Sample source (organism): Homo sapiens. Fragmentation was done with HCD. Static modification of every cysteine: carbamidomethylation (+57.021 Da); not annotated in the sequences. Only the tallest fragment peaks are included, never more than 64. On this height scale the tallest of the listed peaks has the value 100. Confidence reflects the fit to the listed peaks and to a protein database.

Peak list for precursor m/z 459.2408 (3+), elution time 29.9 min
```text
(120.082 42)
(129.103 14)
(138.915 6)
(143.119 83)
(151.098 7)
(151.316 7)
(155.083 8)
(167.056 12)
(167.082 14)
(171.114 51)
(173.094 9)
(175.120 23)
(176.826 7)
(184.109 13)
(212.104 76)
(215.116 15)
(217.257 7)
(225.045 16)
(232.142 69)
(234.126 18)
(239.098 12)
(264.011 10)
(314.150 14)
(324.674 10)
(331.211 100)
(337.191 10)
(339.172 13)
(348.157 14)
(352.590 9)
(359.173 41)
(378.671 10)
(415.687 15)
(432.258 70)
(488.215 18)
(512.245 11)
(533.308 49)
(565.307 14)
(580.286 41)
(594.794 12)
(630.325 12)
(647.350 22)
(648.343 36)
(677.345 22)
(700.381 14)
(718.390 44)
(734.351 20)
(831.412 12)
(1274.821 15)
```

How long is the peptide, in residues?
Its length is 13 residues.

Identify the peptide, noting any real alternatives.
VAPNFEANTTVGR
Confidence in the match: confident, 99%

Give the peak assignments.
{"immonium F": 120.082, "a2": 143.119, "b2": 171.114, "y1": 175.120, "int. PN-28": 184.109, "int. PN": 212.104, "y2-17": 215.116, "y2": 232.142, "y3": 331.211, "int. FEA": 348.157, "int. PNF": 359.173, "y4": 432.258, "int. PNFE": 488.215, "y5": 533.308, "y11-17^2": 594.794, "y6-17": 630.325, "y6": 647.350, "y7-18": 700.381, "y7": 718.390}